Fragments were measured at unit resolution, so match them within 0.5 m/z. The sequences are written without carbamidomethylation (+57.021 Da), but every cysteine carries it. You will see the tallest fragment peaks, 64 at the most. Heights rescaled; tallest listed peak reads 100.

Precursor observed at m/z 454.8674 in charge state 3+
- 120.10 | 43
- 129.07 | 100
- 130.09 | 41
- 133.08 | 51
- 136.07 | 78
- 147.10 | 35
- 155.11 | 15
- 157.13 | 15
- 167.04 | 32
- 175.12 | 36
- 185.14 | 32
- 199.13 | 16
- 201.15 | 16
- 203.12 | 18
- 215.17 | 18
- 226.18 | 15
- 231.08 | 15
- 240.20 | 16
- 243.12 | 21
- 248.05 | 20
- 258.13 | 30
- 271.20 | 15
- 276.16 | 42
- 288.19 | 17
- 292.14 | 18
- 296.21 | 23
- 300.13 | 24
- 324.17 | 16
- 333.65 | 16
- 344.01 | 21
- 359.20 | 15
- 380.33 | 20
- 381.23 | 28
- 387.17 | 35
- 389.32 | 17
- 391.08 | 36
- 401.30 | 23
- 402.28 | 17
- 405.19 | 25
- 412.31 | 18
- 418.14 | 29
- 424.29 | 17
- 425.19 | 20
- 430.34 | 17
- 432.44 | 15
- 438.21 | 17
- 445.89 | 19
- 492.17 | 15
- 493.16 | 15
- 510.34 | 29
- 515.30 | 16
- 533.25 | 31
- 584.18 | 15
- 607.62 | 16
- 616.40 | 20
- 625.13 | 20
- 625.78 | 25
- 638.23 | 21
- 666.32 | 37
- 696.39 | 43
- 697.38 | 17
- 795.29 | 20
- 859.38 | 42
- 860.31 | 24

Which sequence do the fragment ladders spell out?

Given a precursor m/z of 454.8674 and a charge of 3+, the neutral mass equals 1361.580 Da.

The y ladder begins at 19.018 (water plus a proton) and is read from the C-terminus:
y1 147.10: +128.08 = K/Q
y2 276.16: +129.06 = E
y3 405.19: +129.03 = E
y4 533.25: +128.06 = K/Q
y5 696.39: +163.14 = Y
y6 859.38: +162.99 = Y
Between the last y ion and the whole peptide (MH+): 503.21 = a stretch of undetermined residues

Combined: [gap 503.21]YY(K/Q)EE(K/Q). These steps give only the mass of each gap.

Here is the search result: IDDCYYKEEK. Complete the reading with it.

503.21: IDDC[Carbamidomethyl], 503.169 by calculation
Calculated mass 1361.581 Da; observed 1361.580 Da.

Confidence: 99%
What each peak is: 147.10 is y1, 276.16 is y2, 405.19 is y3, 203.12 is y3++, 533.25 is y4, 696.39 is y5, 859.38 is y6, 430.34 is y6++, 510.34 is y7++, 129.07 is y1-H2O, 515.30 is y4-H2O, 201.15 is a2, 136.07 is imm(Y), 697.38 is y5 iso1, 860.31 is y6 iso1